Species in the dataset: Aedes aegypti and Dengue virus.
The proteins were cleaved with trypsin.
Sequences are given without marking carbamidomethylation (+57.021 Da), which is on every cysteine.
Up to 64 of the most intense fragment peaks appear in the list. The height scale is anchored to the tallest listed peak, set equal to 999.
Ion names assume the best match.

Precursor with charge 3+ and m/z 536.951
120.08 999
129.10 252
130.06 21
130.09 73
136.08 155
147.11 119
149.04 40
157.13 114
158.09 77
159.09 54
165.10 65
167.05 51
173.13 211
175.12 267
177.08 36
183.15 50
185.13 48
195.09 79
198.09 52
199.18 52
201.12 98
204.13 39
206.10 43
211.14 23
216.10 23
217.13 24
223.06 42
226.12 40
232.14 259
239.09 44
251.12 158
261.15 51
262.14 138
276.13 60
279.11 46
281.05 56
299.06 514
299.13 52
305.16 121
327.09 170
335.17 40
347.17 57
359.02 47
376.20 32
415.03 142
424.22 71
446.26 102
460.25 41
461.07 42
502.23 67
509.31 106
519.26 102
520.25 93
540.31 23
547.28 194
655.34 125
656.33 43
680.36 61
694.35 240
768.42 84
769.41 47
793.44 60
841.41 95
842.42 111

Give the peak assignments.
y1 175.12, y2 232.14, y3 347.17, y4 460.25, y5 547.28, y6 694.35, y7 841.41, b6 655.34, b7 768.42, y1-NH3 158.09, b7-NH3++ 376.20, b12-H2O++ 680.36, a2 201.12, int(PSN) 299.13, imm(F) 120.08

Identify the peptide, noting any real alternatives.
DLKPSNIFFSLDGR
Conf.: 99%

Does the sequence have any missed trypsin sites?
Zero.

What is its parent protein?
non-specific serine/threonine protein kinase (5563776, A0A6I8TZS8, Aedes aegypti), residues 903 to 916 (other genes whose proteins hold it: 1).